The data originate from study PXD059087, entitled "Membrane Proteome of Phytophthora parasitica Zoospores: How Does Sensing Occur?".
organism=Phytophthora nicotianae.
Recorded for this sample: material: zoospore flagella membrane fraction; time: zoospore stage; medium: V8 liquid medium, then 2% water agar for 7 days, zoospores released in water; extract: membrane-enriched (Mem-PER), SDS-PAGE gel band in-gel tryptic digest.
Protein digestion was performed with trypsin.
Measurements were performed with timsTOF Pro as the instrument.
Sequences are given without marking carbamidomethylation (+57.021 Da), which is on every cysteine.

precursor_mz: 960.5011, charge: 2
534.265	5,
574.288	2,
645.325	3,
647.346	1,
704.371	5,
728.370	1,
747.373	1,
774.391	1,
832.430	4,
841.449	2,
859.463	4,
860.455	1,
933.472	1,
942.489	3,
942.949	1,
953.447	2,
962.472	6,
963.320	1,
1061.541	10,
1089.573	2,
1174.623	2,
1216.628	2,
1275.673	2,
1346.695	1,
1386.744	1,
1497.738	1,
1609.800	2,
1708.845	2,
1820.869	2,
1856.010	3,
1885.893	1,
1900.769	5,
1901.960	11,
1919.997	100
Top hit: VIVDM[+15.9949]ATLTGAQGISTGNR
Match confidence: 0.99
Chemical formula: C79H138N24O29S
Matched intensity: 78%
Precursor neutral mass: 1918.988 Da
Residues the ladder does not order: V1-D4, T9-A11, S15-R19
Peak identities: y5 at 534.265, y6 at 647.346, y7 at 704.371, y8 at 832.430, y11 at 1061.541, y12 at 1174.623, y13 at 1275.673, y14 at 1346.695, y15++ at 747.373, b5 at 574.288, b6 at 645.325, b8 at 859.463, b12 at 1216.628, b14 at 1386.744, b7-H2O at 728.370, b8-H2O at 841.449, b9-H2O at 942.489, prec at 1919.997